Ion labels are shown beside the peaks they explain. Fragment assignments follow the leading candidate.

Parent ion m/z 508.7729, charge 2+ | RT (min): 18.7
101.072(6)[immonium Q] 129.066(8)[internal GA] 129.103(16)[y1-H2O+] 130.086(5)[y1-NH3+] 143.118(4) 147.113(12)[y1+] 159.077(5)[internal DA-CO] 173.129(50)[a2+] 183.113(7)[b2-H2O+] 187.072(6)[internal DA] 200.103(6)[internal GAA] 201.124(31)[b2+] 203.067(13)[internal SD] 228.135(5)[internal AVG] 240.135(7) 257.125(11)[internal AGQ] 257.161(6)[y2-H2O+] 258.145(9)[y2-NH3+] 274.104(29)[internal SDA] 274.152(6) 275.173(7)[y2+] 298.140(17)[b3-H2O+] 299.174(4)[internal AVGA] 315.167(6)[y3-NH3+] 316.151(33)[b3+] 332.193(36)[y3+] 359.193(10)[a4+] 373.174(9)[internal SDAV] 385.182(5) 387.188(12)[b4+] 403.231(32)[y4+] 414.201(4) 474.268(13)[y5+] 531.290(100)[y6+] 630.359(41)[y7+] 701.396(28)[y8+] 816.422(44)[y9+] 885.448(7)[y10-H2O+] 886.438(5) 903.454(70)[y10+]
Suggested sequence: ISDAVGAAGQK [0.99]
Mods: none; Cleavages seen: 10 of 10; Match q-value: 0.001; Measured neutral mass: 1015.531 Da; Peptide ends: one end was not made by the enzyme

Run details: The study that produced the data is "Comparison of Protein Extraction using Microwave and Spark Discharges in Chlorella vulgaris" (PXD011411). Sample organism: Chlorella vulgaris. Experimental condition: material: whole cells; treatment: spark discharge; extract: pellet; time: directly processed. Cleaved with trypsin. These are HCD spectra acquired on Q Exactive.